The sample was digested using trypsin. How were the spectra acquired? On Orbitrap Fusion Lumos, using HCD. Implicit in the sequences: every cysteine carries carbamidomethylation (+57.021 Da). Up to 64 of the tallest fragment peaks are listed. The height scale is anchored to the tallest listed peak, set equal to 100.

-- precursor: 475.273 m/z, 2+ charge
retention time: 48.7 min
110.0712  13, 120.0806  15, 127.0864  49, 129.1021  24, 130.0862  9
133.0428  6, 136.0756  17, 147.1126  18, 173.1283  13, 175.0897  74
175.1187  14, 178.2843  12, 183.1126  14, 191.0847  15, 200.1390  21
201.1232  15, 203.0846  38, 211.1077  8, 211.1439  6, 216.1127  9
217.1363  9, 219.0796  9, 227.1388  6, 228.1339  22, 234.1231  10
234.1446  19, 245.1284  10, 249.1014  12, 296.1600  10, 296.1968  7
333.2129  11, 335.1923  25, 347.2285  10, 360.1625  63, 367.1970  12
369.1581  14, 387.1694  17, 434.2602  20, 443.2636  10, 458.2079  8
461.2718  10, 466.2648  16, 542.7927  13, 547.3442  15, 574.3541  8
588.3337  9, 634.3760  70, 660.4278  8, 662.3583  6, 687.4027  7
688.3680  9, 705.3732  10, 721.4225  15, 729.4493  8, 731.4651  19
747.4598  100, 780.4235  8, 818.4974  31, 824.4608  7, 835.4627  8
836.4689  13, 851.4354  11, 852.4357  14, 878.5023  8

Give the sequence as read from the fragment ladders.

For precursor m/z 475.273 and charge 2+: neutral mass 948.531 Da.

y ions in order from the C-terminus, measured from water plus a proton (19.018):
y1 147.1126: +128.0948 = K
y3 335.1923: +188.0797 = a gap (could be G + M, or S + T, in either order)
y4 434.2602: +99.0679 = V
y5 547.3442: +113.0840 = L/I
y6 634.3760: +87.0318 = S
y7 747.4598: +113.0838 = L/I
y8 878.5023: +131.0425 = M
Between the last y ion and the whole peptide (MH+): 71.04 = A

These steps get as far as AMLSLV(188.0797 Da)K, leaving the gaps open. Any L could be I.

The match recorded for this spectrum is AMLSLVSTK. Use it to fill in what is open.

188.0797 = ST (calculated 188.080)
The peptide's calculated mass is 948.531 Da.

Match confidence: 99%
Peaks accounted for:
- y1-18, 129.1021
- y1-17, 130.0862
- y1, 147.1126
- a2, 175.0897
- b2, 203.0846
- y3, 335.1923
- y4, 434.2602
- prec-18(2+), 466.2648
- y5, 547.3442
- y6, 634.3760
- y7-18, 729.4493
- y7, 747.4598
- y8, 878.5023